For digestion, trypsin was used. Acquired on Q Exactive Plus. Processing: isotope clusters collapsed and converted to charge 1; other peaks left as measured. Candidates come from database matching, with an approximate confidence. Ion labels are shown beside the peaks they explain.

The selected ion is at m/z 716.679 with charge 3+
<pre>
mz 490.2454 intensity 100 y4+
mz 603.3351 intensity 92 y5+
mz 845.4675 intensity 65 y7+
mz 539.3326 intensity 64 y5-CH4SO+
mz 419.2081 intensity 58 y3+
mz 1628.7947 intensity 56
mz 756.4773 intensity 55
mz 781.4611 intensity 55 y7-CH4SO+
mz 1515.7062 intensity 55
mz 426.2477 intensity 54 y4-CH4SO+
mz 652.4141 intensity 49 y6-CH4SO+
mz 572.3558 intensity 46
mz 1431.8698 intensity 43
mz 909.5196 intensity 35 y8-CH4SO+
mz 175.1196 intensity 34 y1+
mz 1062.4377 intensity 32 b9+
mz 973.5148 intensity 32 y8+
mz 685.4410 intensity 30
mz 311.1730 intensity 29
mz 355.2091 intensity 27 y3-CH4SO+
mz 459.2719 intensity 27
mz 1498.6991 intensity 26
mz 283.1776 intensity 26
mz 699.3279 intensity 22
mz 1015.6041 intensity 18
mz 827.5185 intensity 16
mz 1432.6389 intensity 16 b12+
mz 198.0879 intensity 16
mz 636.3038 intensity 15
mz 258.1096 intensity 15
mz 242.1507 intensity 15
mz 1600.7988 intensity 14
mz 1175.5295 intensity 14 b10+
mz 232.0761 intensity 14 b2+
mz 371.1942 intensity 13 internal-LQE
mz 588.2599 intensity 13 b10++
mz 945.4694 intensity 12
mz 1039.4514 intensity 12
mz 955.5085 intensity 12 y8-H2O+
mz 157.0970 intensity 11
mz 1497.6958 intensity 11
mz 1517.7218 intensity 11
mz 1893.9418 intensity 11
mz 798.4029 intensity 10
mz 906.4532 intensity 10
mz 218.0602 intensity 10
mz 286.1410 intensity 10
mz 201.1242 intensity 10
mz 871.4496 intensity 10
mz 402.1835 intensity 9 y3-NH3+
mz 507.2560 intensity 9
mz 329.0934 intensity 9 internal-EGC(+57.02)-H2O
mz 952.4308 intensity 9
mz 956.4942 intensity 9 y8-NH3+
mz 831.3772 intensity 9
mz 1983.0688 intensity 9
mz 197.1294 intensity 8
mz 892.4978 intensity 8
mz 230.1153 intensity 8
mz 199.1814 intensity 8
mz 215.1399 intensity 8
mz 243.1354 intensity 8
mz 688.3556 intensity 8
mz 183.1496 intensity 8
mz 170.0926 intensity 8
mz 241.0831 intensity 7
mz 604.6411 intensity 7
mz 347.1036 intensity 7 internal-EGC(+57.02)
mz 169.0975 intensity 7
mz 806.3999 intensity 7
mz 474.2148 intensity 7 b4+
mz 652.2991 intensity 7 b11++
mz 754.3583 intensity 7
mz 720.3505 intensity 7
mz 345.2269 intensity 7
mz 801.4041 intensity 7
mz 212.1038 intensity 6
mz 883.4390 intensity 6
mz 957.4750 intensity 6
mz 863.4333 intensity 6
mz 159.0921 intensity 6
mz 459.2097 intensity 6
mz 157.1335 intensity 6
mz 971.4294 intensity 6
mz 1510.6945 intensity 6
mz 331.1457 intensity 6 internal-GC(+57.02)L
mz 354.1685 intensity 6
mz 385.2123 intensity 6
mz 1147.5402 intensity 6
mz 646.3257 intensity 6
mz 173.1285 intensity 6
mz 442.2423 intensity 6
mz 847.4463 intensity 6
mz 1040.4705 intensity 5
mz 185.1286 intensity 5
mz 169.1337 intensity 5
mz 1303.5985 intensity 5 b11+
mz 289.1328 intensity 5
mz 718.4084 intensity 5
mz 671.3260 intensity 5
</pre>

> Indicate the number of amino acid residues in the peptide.
Length: 18 residues.

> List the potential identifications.
AC(+57.02)KNELEGC(+57.02)LQELIAPM(+15.99)R [confident, 98%]

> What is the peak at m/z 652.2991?
m/z 652.2991 is due to b11++, that is, the first 11 residues (ACKNELEGCLQ), charge 2+.